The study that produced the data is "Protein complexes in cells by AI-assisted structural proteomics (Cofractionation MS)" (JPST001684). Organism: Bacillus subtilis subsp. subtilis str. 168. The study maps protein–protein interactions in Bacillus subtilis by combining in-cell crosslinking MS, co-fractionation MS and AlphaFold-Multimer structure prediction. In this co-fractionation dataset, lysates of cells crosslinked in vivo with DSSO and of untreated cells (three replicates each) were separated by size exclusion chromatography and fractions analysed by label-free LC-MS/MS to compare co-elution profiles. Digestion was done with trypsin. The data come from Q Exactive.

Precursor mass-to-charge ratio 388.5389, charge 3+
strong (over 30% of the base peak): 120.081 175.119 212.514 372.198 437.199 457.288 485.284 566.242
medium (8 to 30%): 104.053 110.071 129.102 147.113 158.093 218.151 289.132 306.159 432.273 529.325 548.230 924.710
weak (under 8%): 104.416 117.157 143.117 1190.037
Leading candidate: RTNLLEMMR 99%
Modified residues: none
Chemical formula: C47H86N16O14S2
Calculated monoisotopic mass: 1162.5951 Da
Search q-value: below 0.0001
Protein: Isochorismatase (dhbB, P45743)
Position in protein: 131-139
Taxon: Bacillus subtilis
Precursor neutral mass: 1162.595 Da
Residues the ladder does not order: R1-N3
Ion assignments: 175.119 = y1 | 306.159 = y2 | 437.199 = y3 | 566.242 = y4 | 372.198 = b3 | 485.284 = b4 | 158.093 = y1-17 | 289.132 = y2-17 | 548.230 = y4-18 | 457.288 = a4 | 104.053 = immonium M